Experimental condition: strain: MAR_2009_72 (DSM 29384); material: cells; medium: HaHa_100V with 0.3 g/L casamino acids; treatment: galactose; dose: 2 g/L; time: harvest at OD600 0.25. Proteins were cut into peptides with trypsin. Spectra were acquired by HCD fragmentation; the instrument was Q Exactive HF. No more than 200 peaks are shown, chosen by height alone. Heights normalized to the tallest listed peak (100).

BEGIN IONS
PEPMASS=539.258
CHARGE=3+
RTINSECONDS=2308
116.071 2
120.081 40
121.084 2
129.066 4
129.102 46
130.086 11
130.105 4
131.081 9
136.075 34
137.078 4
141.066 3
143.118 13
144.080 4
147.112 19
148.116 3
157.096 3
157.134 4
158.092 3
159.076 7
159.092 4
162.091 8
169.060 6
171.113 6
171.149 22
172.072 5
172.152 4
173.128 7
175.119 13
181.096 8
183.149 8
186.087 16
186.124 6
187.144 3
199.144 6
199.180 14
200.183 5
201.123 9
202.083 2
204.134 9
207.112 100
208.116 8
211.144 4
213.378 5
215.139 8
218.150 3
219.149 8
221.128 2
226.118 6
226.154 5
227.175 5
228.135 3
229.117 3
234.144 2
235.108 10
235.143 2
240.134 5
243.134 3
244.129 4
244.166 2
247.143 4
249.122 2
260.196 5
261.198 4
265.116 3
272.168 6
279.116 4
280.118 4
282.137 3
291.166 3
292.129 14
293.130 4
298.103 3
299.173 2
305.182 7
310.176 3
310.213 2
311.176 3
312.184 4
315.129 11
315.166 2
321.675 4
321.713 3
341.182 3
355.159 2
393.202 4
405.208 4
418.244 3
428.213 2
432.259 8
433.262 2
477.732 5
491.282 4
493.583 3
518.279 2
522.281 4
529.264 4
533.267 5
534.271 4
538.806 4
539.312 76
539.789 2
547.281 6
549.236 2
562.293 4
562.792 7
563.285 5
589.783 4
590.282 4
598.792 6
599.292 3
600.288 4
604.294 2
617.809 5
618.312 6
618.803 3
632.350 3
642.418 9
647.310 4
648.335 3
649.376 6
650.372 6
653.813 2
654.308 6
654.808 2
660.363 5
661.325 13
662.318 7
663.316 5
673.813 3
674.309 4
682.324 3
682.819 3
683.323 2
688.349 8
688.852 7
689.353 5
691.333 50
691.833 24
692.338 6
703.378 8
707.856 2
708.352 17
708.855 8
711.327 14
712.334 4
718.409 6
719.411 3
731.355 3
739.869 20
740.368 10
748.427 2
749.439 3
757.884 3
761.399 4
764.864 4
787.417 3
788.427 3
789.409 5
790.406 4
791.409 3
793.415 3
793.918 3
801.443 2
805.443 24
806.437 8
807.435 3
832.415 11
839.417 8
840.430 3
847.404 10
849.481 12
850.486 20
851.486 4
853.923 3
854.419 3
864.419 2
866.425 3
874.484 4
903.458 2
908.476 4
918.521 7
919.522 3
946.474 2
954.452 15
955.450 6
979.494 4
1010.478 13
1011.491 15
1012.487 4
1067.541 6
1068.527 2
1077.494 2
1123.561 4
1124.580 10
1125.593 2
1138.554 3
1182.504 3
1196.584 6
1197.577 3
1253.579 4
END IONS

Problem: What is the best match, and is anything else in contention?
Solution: SFGQEIDKGDSFTGK
Posterior probability: 0.99
Runners-up: n/a

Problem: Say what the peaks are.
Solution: 147.112 is y(1) +K, 204.134 is y(2) +G, 305.182 is y(3) +T, 654.308 is y(6) +DSF, 711.327 is y(7) +G, 839.417 is y(8) +K, 954.452 is y(9) +D, 477.732 is y(9)^2, 1067.541 is y(10) +I, 1196.584 is y(11) +E, 598.792 is y(11)^2, 691.333 is y(13)^2 +GQ, 764.864 is y(14)^2 +F, 235.108 is b(2) +SF, 292.129 is b(3) +G, 549.236 is b(5) +QE, 662.318 is b(6) +I, 1077.494 is b(10), 129.102 is y(1)-H2O, 130.086 is y(1)-NH3, 186.124 is y(2)-H2O, 589.783 is y(11)-H2O^2, 653.813 is y(12)-H2O^2, 682.324 is y(13)-H2O^2, 207.112 is a(2), 315.129 is internal GQE, 428.213 is internal GQEI, 120.081 is imm(F), 121.084 is imm(F) iso1, 130.105 is y(1)-H2O iso1, 148.116 is y(1) iso1, 208.116 is a(2) iso1, 293.130 is b(3) iso1, 590.282 is y(11)-H2O^2 iso1, 599.292 is y(11)^2 iso1, 663.316 is b(6) iso1, 691.833 is y(13)^2 iso1, 692.338 is y(13)^2 iso2, 712.334 is y(7) iso1, 955.450 is y(9) iso1, 1197.577 is y(11) iso1
Probable co-eluting peptide: SAISNLSLGSK [z=2] - 159.076 is b(2), 234.144 is y(2), 291.166 is y(3), 491.282 is y(5), 718.409 is y(7), 805.443 is y(8), 918.521 is y(9)